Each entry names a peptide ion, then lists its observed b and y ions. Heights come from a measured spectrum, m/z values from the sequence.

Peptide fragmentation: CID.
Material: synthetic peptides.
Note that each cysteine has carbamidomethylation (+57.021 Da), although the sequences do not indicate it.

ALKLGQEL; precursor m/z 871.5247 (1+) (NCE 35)
BEGIN PEAKS
• productMz=261.1445 | y=1 | assignment=y2
• productMz=313.2234 | y=6 | assignment=b3
• productMz=389.2031 | y=2 | assignment=y3
• productMz=426.3075 | y=50 | assignment=b4
• productMz=446.2245 | y=2 | assignment=y4
• productMz=483.3289 | y=17 | assignment=b5
• productMz=559.3086 | y=36 | assignment=y5
• productMz=611.3875 | y=54 | assignment=b6
• productMz=687.4036 | y=100 | assignment=y6
• productMz=740.4301 | y=99 | assignment=b7
• productMz=800.4876 | y=4 | assignment=y7
END PEAKS

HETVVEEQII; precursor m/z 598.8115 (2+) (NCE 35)
BEGIN PEAKS
• productMz=245.1860 | y=3 | assignment=y2
• productMz=267.1088 | y=1 | assignment=b2
• productMz=348.1716 | y=1 | assignment=b6^2
• productMz=368.1565 | y=1 | assignment=b3
• productMz=373.2445 | y=1 | assignment=y3
• productMz=412.6929 | y=3 | assignment=b7^2
• productMz=467.2249 | y=3 | assignment=b4
• productMz=476.7222 | y=11 | assignment=b8^2
• productMz=502.2871 | y=2 | assignment=y4
• productMz=533.2642 | y=100 | assignment=b9^2
• productMz=566.2933 | y=5 | assignment=b5
• productMz=631.3297 | y=3 | assignment=y5
• productMz=695.3359 | y=4 | assignment=b6
• productMz=730.3981 | y=2 | assignment=y6
• productMz=824.3785 | y=3 | assignment=b7
• productMz=829.4666 | y=1 | assignment=y7
• productMz=930.5142 | y=1 | assignment=y8
• productMz=952.4371 | y=17 | assignment=b8
• productMz=1059.5569 | y=2 | assignment=y9
• productMz=1065.5211 | y=3 | assignment=b9
END PEAKS

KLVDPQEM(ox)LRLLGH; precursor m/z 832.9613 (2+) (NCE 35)
BEGIN PEAKS
• productMz=242.1863 | y=1 | assignment=b2
• productMz=326.1823 | y=2 | assignment=y3
• productMz=341.2547 | y=7 | assignment=b3
• productMz=428.2471 | y=4 | assignment=y7^2
• productMz=439.2664 | y=13 | assignment=y4
• productMz=456.2816 | y=92 | assignment=b4
• productMz=479.2391 | y=4 | assignment=b8^2
• productMz=553.3344 | y=5 | assignment=b5
• productMz=595.3674 | y=9 | assignment=y5
• productMz=605.3240 | y=25 | assignment=y10^2
• productMz=613.8317 | y=4 | assignment=b10^2
• productMz=662.8375 | y=16 | assignment=y11^2
• productMz=670.3738 | y=6 | assignment=b11^2
• productMz=681.3930 | y=10 | assignment=b6
• productMz=708.4515 | y=10 | assignment=y6
• productMz=712.3718 | y=17 | assignment=y12^2
• productMz=726.9158 | y=9 | assignment=b12^2
• productMz=755.4265 | y=21 | assignment=b13^2
• productMz=768.9138 | y=22 | assignment=y13^2
• productMz=810.4356 | y=42 | assignment=b7
• productMz=855.4869 | y=8 | assignment=y7
• productMz=957.4710 | y=6 | assignment=b8
• productMz=984.5295 | y=9 | assignment=y8
• productMz=1070.5551 | y=5 | assignment=b9
• productMz=1112.5881 | y=3 | assignment=y9
• productMz=1209.6409 | y=100 | assignment=y10
• productMz=1226.6561 | y=3 | assignment=b10
• productMz=1324.6678 | y=8 | assignment=y11
• productMz=1339.7402 | y=2 | assignment=b11
• productMz=1423.7362 | y=9 | assignment=y12
• productMz=1452.8243 | y=6 | assignment=b12
• productMz=1509.8457 | y=13 | assignment=b13
• productMz=1536.8203 | y=1 | assignment=y13
END PEAKS

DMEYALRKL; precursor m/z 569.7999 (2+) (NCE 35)
BEGIN PEAKS
• productMz=247.0747 | y=26 | assignment=b2
• productMz=260.1969 | y=7 | assignment=y2
• productMz=265.1947 | y=3 | assignment=y4^2
• productMz=376.1173 | y=28 | assignment=b3
• productMz=382.2449 | y=12 | assignment=y6^2
• productMz=416.2980 | y=23 | assignment=y3
• productMz=440.2051 | y=2 | assignment=b7^2
• productMz=446.7662 | y=24 | assignment=y7^2
• productMz=504.2526 | y=70 | assignment=b8^2
• productMz=512.2864 | y=100 | assignment=y8^2
• productMz=529.3820 | y=39 | assignment=y4
• productMz=539.1806 | y=10 | assignment=b4
• productMz=600.4191 | y=69 | assignment=y5
• productMz=610.2177 | y=11 | assignment=b5
• productMz=723.3018 | y=4 | assignment=b6
• productMz=763.4825 | y=91 | assignment=y6
• productMz=879.4029 | y=24 | assignment=b7
• productMz=892.5251 | y=44 | assignment=y7
• productMz=1007.4979 | y=8 | assignment=b8
• productMz=1023.5656 | y=1 | assignment=y8
END PEAKS

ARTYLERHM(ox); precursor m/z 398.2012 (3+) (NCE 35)
BEGIN PEAKS
• productMz=152.0597 | y=1 | assignment=y2^2
• productMz=166.0532 | y=24 | assignment=y1
• productMz=230.1103 | y=8 | assignment=y3^2
• productMz=303.1122 | y=9 | assignment=y2
• productMz=303.1739 | y=9 | assignment=b5^2
• productMz=329.1932 | y=5 | assignment=b3
• productMz=351.1736 | y=9 | assignment=y5^2
• productMz=367.6952 | y=16 | assignment=b6^2
• productMz=432.7053 | y=5 | assignment=y6^2
• productMz=445.7458 | y=31 | assignment=b7^2
• productMz=459.2133 | y=12 | assignment=y3
• productMz=483.2291 | y=14 | assignment=y7^2
• productMz=492.2565 | y=30 | assignment=b4
• productMz=514.2752 | y=100 | assignment=b8^2
• productMz=561.2797 | y=10 | assignment=y8^2
• productMz=588.2559 | y=18 | assignment=y4
• productMz=605.3406 | y=7 | assignment=b5
• productMz=701.3399 | y=2 | assignment=y5
• productMz=734.3832 | y=7 | assignment=b6
• productMz=890.4843 | y=1 | assignment=b7
END PEAKS

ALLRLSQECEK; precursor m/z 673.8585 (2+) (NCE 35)
BEGIN PEAKS
• productMz=276.1554 | y=8 | assignment=y2
• productMz=284.2025 | y=1 | assignment=b5^2
• productMz=298.2125 | y=3 | assignment=b3
• productMz=347.1472 | y=1 | assignment=y5^2
• productMz=436.1860 | y=48 | assignment=y3
• productMz=447.2053 | y=3 | assignment=y7^2
• productMz=454.3136 | y=27 | assignment=b4
• productMz=456.2691 | y=7 | assignment=b8^2
• productMz=525.2559 | y=6 | assignment=y8^2
• productMz=536.2844 | y=3 | assignment=b9^2
• productMz=565.2286 | y=22 | assignment=y4
• productMz=567.3977 | y=18 | assignment=b5
• productMz=581.7979 | y=15 | assignment=y9^2
• productMz=600.8057 | y=2 | assignment=b10^2
• productMz=638.3399 | y=5 | assignment=y10^2
• productMz=654.4297 | y=23 | assignment=b6
• productMz=693.2872 | y=6 | assignment=y5
• productMz=780.3193 | y=29 | assignment=y6
• productMz=782.4883 | y=51 | assignment=b7
• productMz=893.4033 | y=34 | assignment=y7
• productMz=911.5309 | y=100 | assignment=b8
• productMz=1049.5044 | y=7 | assignment=y8
• productMz=1071.5615 | y=38 | assignment=b9
• productMz=1162.5885 | y=7 | assignment=y9
• productMz=1200.6041 | y=79 | assignment=b10
• productMz=1275.6726 | y=1 | assignment=y10
END PEAKS

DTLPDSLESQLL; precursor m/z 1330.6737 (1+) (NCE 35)
BEGIN PEAKS
• productMz=427.2187 | y=1 | assignment=b4
• productMz=460.2766 | y=1 | assignment=y4
• productMz=542.2457 | y=8 | assignment=b5
• productMz=589.3192 | y=1 | assignment=y5
• productMz=629.2777 | y=3 | assignment=b6
• productMz=702.4033 | y=2 | assignment=y6
• productMz=742.3618 | y=5 | assignment=b7
• productMz=789.4352 | y=2 | assignment=y7
• productMz=871.4044 | y=13 | assignment=b8
• productMz=904.4622 | y=1 | assignment=y8
• productMz=958.4364 | y=6 | assignment=b9
• productMz=1001.5150 | y=48 | assignment=y9
• productMz=1086.4950 | y=31 | assignment=b10
• productMz=1114.5990 | y=10 | assignment=y10
• productMz=1199.5790 | y=100 | assignment=b11
• productMz=1215.6467 | y=1 | assignment=y11
END PEAKS

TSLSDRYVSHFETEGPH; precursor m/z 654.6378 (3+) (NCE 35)
BEGIN PEAKS
• productMz=189.0870 | y=1 | assignment=b2
• productMz=253.1295 | y=7 | assignment=y2
• productMz=302.1711 | y=1 | assignment=b3
• productMz=310.1510 | y=25 | assignment=y3
• productMz=330.6692 | y=1 | assignment=b6^2
• productMz=335.1456 | y=1 | assignment=y6^2
• productMz=389.2031 | y=1 | assignment=b4
• productMz=408.6798 | y=3 | assignment=y7^2
• productMz=412.2009 | y=1 | assignment=b7^2
• productMz=439.1936 | y=6 | assignment=y4
• productMz=461.7351 | y=3 | assignment=b8^2
• productMz=477.2092 | y=32 | assignment=y8^2
• productMz=504.2300 | y=6 | assignment=b5
• productMz=505.2511 | y=2 | assignment=b9^2
• productMz=520.7252 | y=15 | assignment=y9^2
• productMz=540.2413 | y=32 | assignment=y5
• productMz=570.2595 | y=3 | assignment=y10^2
• productMz=573.7805 | y=59 | assignment=b10^2
• productMz=647.3148 | y=24 | assignment=b11^2
• productMz=660.3311 | y=2 | assignment=b6
• productMz=669.2839 | y=39 | assignment=y6
• productMz=711.8361 | y=54 | assignment=b12^2
• productMz=729.8417 | y=39 | assignment=y12^2
• productMz=762.3599 | y=17 | assignment=b13^2
• productMz=787.3552 | y=5 | assignment=y13^2
• productMz=816.3522 | y=100 | assignment=y7
• productMz=823.3945 | y=11 | assignment=b7
• productMz=826.8812 | y=29 | assignment=b14^2
• productMz=830.8712 | y=65 | assignment=y14^2
• productMz=855.3919 | y=85 | assignment=b15^2
• productMz=887.4132 | y=73 | assignment=y15^2
• productMz=903.9183 | y=59 | assignment=b16^2
• productMz=922.4629 | y=41 | assignment=b8
• productMz=930.9292 | y=18 | assignment=y16^2
• productMz=953.4112 | y=8 | assignment=y8
• productMz=1009.4949 | y=41 | assignment=b9
• productMz=1040.4432 | y=15 | assignment=y9
• productMz=1139.5116 | y=1 | assignment=y10
• productMz=1146.5538 | y=11 | assignment=b10
• productMz=1293.6222 | y=2 | assignment=b11
• productMz=1302.5750 | y=1 | assignment=y11
• productMz=1422.6648 | y=1 | assignment=b12
• productMz=1523.7125 | y=1 | assignment=b13
• productMz=1652.7551 | y=1 | assignment=b14
END PEAKS

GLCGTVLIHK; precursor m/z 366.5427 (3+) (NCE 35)
BEGIN PEAKS
• productMz=147.1128 | y=1 | assignment=y1
• productMz=171.1128 | y=8 | assignment=b2
• productMz=199.1315 | y=1 | assignment=y3^2
• productMz=255.6736 | y=1 | assignment=y4^2
• productMz=284.1717 | y=1 | assignment=y2
• productMz=305.2078 | y=1 | assignment=y5^2
• productMz=331.1435 | y=3 | assignment=b3
• productMz=355.7316 | y=1 | assignment=y6^2
• productMz=384.2423 | y=8 | assignment=y7^2
• productMz=397.2558 | y=1 | assignment=y3
• productMz=464.2577 | y=100 | assignment=y8^2
• productMz=476.2577 | y=1 | assignment=b9^2
• productMz=489.2126 | y=1 | assignment=b5
• productMz=510.3398 | y=1 | assignment=y4
• productMz=520.7997 | y=1 | assignment=y9^2
• productMz=588.2810 | y=1 | assignment=b6
• productMz=609.4083 | y=1 | assignment=y5
• productMz=701.3651 | y=1 | assignment=b7
• productMz=710.4559 | y=1 | assignment=y6
END PEAKS